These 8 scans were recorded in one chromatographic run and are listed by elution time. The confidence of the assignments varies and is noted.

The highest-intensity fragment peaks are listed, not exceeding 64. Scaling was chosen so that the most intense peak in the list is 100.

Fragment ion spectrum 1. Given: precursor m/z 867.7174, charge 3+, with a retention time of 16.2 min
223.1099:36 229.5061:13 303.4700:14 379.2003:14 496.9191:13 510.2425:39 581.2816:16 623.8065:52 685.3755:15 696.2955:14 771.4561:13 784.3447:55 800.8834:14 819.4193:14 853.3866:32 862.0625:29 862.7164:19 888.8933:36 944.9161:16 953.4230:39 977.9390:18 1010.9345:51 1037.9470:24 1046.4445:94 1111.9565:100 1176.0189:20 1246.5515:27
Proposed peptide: SYKMADEAGSEADHEGTHSTKRGH
Reliability: 0.90
Source protein: Fibrinogen alpha chain (FGA, P02671); Stretches of unproven order: S1-Y2, G9-D13, H14-H18, S19-H24
Fragment assignments: a2 = 223.1099; b3 = 379.2003; b4 = 510.2425; b5 = 581.2816; y11^2 = 623.8065; y6 = 685.3755; b6 = 696.2955; y16^2 = 853.3866; y17^2 = 888.8933; y18-NH3^2 = 944.9161; y18^2 = 953.4230; y19^2 = 1010.9345; y20-NH3^2 = 1037.9470; y20^2 = 1046.4445; y21^2 = 1111.9565; y22^2 = 1176.0189

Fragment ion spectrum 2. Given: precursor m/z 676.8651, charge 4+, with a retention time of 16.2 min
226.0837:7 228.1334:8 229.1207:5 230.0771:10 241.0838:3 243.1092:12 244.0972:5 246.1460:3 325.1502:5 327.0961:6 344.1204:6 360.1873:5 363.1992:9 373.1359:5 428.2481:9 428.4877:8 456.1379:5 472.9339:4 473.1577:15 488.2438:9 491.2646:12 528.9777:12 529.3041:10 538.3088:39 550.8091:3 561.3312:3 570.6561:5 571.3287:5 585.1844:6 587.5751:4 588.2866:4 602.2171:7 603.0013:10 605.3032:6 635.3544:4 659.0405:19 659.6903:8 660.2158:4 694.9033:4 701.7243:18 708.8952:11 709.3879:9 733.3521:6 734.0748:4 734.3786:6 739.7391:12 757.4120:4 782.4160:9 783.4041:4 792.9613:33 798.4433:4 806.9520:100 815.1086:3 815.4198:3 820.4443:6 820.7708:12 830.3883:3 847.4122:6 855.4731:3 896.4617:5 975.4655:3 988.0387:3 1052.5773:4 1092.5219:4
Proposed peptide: REKPRVQEKQHPVPPPAQNQNQV
Reliability: 0.99
Source protein: Zyxin (ZYX, Q15942); Stretches of unproven order: R1-H11, Q22-V23
Fragment assignments: y2-H2O = 228.1334; y2-NH3 = 229.1207; internal QN = 243.1092; y2 = 246.1460; y3 = 360.1873; internal PPPA = 363.1992; b11^3 = 472.9339; y4 = 488.2438; b13^3 = 538.3088; b14^3 = 570.6561; b15^3 = 603.0013; internal PPPAQN = 605.3032; b16^3 = 635.3544; b17^3 = 659.0405; b18^3 = 701.7243; b11^2 = 708.8952; b19^3 = 739.7391; b12^2 = 757.4120; b20^3 = 782.4160; b13-NH3^2 = 798.4433; b13^2 = 806.9520; b21^3 = 820.4443; b14^2 = 855.4731; b17^2 = 988.0387; y10 = 1092.5219

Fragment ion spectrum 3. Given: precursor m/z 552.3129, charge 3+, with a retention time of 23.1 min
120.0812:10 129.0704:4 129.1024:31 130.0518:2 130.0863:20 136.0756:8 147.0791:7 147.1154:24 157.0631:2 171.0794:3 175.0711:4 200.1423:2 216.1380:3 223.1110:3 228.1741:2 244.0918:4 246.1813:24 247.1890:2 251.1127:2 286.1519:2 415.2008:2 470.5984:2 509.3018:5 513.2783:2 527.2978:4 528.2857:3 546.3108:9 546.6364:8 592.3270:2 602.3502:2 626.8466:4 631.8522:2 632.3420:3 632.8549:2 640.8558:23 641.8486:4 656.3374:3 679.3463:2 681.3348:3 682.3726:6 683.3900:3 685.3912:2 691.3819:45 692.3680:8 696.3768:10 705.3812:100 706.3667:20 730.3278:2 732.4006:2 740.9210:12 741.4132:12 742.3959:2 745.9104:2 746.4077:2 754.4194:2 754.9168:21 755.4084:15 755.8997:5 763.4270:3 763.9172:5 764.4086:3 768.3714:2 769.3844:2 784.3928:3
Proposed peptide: ERELQQIRINEVK
Reliability: 0.99
Source protein: Twinfilin-2 (TWF2, Q6IBS0); Stretches of unproven order: I7-R8, I9-N10
Fragment assignments: y1-H2O = 129.1024; y1-NH3 = 130.0863; y1 = 147.1154; internal NE = 244.0918; y2 = 246.1813; b2 = 286.1519; b3 = 415.2008; y12^3 = 509.3018; internal RINE = 513.2783; b8^2 = 527.2978; b4 = 528.2857; p-H2O^3 = 546.3108; p-NH3^3 = 546.6364; y5 = 602.3502; b10-H2O^2 = 631.8522; b10-NH3^2 = 632.3420; b10^2 = 640.8558; b5 = 656.3374; y11^2 = 685.3912; b11-H2O^2 = 696.3768; b11^2 = 705.3812; y6-NH3 = 741.4132; b12-H2O^2 = 745.9104; b12-NH3^2 = 746.4077; b12^2 = 754.9168; b6 = 784.3928

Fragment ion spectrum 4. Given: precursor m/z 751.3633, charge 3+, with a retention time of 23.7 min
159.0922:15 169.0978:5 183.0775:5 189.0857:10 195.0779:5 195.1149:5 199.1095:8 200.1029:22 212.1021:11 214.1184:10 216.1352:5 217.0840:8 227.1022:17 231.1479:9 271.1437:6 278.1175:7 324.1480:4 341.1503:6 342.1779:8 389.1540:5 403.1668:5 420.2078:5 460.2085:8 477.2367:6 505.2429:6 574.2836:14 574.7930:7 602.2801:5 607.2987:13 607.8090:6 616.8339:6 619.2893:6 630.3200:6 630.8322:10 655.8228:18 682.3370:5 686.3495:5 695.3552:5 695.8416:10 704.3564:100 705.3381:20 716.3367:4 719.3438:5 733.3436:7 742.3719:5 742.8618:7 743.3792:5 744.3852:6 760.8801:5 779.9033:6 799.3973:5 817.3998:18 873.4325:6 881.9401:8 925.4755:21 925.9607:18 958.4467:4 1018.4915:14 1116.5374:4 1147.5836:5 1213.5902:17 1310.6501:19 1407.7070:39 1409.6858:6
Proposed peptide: AAAQYNPEPPPPRTHYSNIE
Reliability: 0.99
Source protein: Calpain small subunit 1 (CAPNS1, P04632); Stretches of unproven order: P12-R13, T14-E20
Fragment assignments: internal PP = 195.1149; internal PE-CO = 199.1095; internal AQ = 200.1029; internal NP = 212.1021; b3 = 214.1184; internal PE = 227.1022; b4 = 342.1779; b5 = 505.2429; y10^2 = 607.2987; b6 = 619.2893; y11^2 = 655.8228; b13-H2O^2 = 686.3495; b13^2 = 695.3552; y12-NH3^2 = 695.8416; y12^2 = 704.3564; b7 = 716.3367; y14^2 = 817.3998; y9 = 1116.5374; y10 = 1213.5902; y11 = 1310.6501; y12 = 1407.7070

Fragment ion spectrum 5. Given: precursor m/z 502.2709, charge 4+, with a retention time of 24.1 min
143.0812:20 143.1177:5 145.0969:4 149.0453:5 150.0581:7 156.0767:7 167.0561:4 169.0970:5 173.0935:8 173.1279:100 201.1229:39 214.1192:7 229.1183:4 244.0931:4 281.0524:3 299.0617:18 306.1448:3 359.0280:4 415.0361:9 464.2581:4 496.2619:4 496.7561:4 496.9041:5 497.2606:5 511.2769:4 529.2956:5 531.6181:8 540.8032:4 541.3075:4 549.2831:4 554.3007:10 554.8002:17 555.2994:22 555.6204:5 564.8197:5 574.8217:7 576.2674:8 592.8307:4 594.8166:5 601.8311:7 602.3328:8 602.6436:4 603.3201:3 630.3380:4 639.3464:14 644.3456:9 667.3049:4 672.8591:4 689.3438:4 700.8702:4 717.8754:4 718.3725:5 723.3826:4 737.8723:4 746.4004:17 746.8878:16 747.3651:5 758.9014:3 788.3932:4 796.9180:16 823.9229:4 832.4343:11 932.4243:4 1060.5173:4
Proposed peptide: SIAAATGFVKKDQLGKNEE
Reliability: 0.99
Source protein: Alpha-synuclein (SNCA, P37840); Stretches of unproven order: S1-I2, D12-Q13, G15-E19
Fragment assignments: internal AA = 143.0812; internal AT-CO = 145.0969; internal AT = 173.0935; a2 = 173.1279; b2 = 201.1229; internal AAA = 214.1192; internal DQ = 244.0931; internal TGF = 306.1448; b11-NH3^2 = 529.2956; y14^3 = 531.6181; b7-H2O = 554.3007; y15^3 = 555.2994; y5 = 576.2674; y10^2 = 594.8166; y17^3 = 602.6436; y11^2 = 644.3456; y6 = 689.3438; y12^2 = 717.8754; y12^2 13C = 718.3725; y13-NH3^2 = 737.8723; y13^2 = 746.4004; y14-NH3^2 = 788.3932; y14^2 = 796.9180; y15-NH3^2 = 823.9229; y15^2 = 832.4343; y8 = 932.4243; y9 = 1060.5173

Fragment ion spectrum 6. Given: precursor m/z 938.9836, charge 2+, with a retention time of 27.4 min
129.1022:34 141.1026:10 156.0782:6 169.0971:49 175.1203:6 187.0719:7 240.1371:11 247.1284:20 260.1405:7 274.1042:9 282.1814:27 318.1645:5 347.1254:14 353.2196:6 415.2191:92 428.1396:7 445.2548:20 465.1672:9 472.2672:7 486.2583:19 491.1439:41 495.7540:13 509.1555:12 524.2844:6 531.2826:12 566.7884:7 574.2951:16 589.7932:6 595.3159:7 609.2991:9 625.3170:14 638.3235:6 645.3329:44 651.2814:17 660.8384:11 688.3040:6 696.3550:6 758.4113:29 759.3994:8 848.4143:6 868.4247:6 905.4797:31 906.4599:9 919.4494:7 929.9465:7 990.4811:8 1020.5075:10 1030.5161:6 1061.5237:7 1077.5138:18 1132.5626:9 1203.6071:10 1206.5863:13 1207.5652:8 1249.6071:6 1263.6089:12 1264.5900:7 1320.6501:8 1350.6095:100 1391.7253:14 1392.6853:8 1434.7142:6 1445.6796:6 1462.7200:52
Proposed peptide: MKPPAAQGSPAAAAAAAPALD
Reliability: 0.90
Source protein: Regulator of cell cycle RGCC (RGCC, Q9H4X1); Stretches of unproven order: M1-K2, P3-S9, P10-A13, L20-D21
Fragment assignments: y2 = 247.1284; b2 = 260.1405; internal PAL = 282.1814; y3 = 318.1645; internal APAL = 353.2196; y4 = 415.2191; y5 = 486.2583; b13^2 = 589.7932; b14^2 = 625.3170; b15^2 = 660.8384; b16^2 = 696.3550; b9 = 868.4247; b14 = 1249.6071; y15-H2O = 1263.6089; y15-NH3 = 1264.5900; b15 = 1320.6501; b16 = 1391.7253; b17 = 1462.7200

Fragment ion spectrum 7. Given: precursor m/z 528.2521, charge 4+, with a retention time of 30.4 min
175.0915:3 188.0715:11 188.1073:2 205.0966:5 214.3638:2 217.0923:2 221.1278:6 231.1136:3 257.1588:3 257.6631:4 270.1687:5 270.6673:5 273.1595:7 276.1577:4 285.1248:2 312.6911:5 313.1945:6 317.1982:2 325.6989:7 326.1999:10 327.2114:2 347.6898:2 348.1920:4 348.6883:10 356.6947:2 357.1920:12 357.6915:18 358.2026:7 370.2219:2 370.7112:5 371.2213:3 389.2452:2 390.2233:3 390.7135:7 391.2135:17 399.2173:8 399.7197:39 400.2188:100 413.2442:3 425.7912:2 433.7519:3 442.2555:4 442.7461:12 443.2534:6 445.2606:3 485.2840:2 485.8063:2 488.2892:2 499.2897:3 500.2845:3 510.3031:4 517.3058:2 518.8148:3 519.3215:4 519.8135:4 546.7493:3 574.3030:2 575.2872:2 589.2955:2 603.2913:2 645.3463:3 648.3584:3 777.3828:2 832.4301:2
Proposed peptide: AMKDEEKMEIQEMQLKE
Reliability: 0.80
Other candidates: AMKDEEKMELQEMQLKE (confidence 0.10)
Fragment assignments for the first candidate: a2 = 175.0915; y2 = 276.1577; y3 = 389.2452; y4-H2O = 499.2897; y4-NH3 = 500.2845; y4 = 517.3058; b9^2 = 546.7493; y9^2 = 574.3030; b10^2 = 603.2913; y5 = 648.3584; y6 = 777.3828

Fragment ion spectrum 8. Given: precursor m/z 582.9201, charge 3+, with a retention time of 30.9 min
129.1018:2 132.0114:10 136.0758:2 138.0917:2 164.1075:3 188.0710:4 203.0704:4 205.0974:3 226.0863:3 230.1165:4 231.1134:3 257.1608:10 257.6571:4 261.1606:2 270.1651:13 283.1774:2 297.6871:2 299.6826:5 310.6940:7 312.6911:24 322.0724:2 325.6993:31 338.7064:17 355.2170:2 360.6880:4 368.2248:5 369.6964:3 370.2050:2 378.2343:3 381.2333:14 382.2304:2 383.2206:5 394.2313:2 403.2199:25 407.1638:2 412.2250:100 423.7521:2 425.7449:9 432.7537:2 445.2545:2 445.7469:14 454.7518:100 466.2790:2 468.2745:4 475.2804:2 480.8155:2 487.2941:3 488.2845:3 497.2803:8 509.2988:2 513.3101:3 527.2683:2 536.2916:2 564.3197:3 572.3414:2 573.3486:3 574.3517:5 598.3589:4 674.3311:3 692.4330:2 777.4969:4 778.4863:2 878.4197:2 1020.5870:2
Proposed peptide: (-17.03)-QGVNDNEEGFFSARGH
Reliability: 0.60
Fragment assignments: y5 = 527.2683; y6 = 674.3311; y8 = 878.4197

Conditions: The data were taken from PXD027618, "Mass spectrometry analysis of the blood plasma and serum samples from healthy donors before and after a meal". Sample species: Homo sapiens. Experimental condition: material: blood serum; clinical group: healthy; extract: endogenous peptides (below 10 kDa ultrafiltrate, C18 desalted). Enzyme: none (no digestion step). Instrument | Q Exactive HF.